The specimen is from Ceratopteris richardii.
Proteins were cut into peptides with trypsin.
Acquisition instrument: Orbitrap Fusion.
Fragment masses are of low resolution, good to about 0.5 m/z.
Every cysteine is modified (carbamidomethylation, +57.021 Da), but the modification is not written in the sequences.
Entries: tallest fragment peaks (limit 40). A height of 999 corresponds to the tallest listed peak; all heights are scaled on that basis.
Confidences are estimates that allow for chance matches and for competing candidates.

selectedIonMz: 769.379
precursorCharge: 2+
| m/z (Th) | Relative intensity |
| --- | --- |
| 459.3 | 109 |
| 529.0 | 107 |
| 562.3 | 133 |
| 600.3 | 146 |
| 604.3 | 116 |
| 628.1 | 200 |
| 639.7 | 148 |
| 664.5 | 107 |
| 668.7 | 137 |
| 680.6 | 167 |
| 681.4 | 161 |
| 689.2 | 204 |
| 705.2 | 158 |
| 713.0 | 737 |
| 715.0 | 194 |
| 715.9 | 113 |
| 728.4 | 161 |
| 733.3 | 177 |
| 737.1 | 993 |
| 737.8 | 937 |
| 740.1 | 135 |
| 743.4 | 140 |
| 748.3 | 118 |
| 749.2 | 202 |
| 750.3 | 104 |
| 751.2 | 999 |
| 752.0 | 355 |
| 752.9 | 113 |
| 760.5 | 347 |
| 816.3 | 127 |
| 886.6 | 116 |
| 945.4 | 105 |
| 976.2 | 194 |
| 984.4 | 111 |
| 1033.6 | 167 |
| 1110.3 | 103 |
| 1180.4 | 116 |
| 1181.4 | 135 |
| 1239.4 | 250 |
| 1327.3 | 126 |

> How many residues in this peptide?
Peptide length = 14 residues.

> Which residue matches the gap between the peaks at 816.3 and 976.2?
Measured gap 159.9 versus residue mass 160.0: a match to cysteine (C) with carbamidomethylation.

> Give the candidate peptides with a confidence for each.
* LPM[Oxidation]FGCTDAAAVLR - 99%

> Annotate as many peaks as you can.
y13^2 at 713.0, precursor-H2O^2 at 760.5, y9 at 976.2, y10 at 1033.6, y6 at 600.3, b5 at 562.3, y8 at 816.3, y11 at 1180.4, y12^2 at 664.5

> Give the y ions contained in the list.
y6, y8, y9, y10, y11, y12 and y13.

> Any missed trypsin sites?
None.